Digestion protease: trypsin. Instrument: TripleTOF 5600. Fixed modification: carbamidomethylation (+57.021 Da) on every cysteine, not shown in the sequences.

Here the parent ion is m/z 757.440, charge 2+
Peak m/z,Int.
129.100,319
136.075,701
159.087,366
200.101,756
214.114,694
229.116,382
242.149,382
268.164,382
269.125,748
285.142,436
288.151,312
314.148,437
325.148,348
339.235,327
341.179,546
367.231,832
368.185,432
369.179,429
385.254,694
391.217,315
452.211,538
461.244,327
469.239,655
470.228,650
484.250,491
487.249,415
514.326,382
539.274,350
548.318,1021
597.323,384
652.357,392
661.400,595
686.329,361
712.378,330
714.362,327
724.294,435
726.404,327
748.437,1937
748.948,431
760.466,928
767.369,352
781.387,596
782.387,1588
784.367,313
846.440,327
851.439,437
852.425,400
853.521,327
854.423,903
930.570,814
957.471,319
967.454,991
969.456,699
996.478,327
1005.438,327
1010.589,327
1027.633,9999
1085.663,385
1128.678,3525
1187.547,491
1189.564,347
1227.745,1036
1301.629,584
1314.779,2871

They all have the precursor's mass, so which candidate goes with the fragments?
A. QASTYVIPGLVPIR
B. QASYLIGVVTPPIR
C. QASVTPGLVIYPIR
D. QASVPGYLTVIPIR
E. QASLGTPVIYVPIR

Choose C, QASVTPGLVIYPIR.

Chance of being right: 99%
Fragment assignments:
y3 385.254
y4 548.318
y5 661.400
y6 760.466
y8 930.570
y9 1027.633
y9^2+ 514.326
y10 1128.678
y11 1227.745
y12 1314.779
b2 200.101
b5 487.249
y9-NH3 1010.589
b3-H2O 269.125
b4-NH3 369.179
b5-H2O 469.239
b5-NH3 470.228
precursor-H2O^2+ 748.437
int. PGL 268.164
int. PGLV 367.231
immonium Y 136.075